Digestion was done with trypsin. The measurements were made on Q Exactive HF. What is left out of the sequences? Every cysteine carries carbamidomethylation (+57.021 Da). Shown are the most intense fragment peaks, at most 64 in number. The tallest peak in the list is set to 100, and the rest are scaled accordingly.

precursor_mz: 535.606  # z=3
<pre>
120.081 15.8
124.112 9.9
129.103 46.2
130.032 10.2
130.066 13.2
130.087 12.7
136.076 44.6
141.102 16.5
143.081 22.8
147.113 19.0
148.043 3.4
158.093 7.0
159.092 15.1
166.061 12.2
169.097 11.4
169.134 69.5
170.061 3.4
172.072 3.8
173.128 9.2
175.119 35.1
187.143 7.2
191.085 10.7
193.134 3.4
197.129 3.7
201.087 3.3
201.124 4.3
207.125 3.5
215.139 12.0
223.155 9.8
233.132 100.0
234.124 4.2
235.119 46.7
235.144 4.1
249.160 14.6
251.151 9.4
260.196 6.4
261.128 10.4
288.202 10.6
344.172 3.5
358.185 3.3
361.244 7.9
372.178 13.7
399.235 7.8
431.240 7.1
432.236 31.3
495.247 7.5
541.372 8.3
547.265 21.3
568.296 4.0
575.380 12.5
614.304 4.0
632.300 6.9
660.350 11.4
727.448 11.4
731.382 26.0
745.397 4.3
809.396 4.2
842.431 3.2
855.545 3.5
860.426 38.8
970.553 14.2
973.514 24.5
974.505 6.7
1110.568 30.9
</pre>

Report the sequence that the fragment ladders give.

Precursor m/z = 535.606, charge = 3+, neutral mass = 1603.796 Da.

y series read C-terminus first; origin at water plus a proton (19.018):
y1 175.119: +156.101 = R
y3 432.236: +257.117 = possibly A + W, or E + Q (order not shown)
y4 547.265: +115.029 = D
y5 660.350: +113.085 = L/I
y6 731.382: +71.032 = A
y7 860.426: +129.044 = E
y8 973.514: +113.088 = L/I
y9 1110.568: +137.054 = H
What remains between the final y ion and the whole peptide (MH+)? 494.24 = a gap, left open

The b-ion series, read from the N-terminus, with a start of 1.007 (one proton):
b2 261.128: +260.121 = possibly L/I + M(+15.99), or P + Y (order not shown)
b3 358.185: +97.057 = P
b4 495.247: +137.062 = H
b5 632.300: +137.053 = H

The steps fix [gap 260.121]PHHLEALD[gap 257.117]R, where a mass stands for residues that they leave open. Each L may be isoleucine.

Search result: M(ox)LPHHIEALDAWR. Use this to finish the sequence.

260.121: M(ox)L, 260.119 by calculation
257.117: AW, 257.116 by calculation
Its calculated mass is 1603.793 Da, and the precursor gives 1603.796.

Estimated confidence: 99%
Peak assignments:
mz,ion
175.119,y(1)
432.236,y(3)
547.265,y(4)
660.350,y(5)
731.382,y(6)
860.426,y(7)
973.514,y(8)
1110.568,y(9)
261.128,b(2)
358.185,b(3)
495.247,b(4)
632.300,b(5)
158.093,y(1)-NH3
344.172,y(2)-NH3
197.129,b(2)-CH4SO
431.240,b(4)-CH4SO
233.132,a(2)
372.178,internal PHH
614.304,internal PHHIE
159.092,imm W